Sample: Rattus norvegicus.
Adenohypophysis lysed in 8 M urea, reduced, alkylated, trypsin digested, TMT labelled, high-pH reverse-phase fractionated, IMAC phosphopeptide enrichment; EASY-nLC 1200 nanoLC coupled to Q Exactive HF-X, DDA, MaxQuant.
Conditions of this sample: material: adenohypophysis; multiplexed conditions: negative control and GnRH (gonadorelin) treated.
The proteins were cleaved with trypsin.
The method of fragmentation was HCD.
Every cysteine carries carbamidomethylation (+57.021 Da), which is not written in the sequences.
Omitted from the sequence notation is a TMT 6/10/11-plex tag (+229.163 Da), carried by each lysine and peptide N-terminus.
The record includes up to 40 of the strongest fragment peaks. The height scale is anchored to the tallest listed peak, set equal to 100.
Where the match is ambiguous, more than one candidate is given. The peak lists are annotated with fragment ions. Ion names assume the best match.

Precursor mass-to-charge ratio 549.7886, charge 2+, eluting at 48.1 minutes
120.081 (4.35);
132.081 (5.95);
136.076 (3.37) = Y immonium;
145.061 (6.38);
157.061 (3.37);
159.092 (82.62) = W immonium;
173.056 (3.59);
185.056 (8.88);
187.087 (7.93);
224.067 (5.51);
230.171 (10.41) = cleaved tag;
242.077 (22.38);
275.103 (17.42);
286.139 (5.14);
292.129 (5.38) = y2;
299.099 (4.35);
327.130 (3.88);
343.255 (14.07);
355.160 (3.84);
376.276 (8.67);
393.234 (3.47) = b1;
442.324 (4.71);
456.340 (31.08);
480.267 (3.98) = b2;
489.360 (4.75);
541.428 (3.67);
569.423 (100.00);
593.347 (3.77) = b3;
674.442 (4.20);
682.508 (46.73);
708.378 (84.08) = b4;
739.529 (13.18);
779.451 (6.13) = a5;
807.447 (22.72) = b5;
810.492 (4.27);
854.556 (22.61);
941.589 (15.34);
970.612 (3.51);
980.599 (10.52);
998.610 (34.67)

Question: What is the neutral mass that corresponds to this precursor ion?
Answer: First m/z − 1.00728, then × 2: 1097.563 Da.

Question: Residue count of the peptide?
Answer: It has 7 residues.

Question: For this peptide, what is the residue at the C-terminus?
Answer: S, serine.

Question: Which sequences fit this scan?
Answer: YSLDVWS - 0.98

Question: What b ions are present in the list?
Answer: b1, b2, b3, b4 and b5.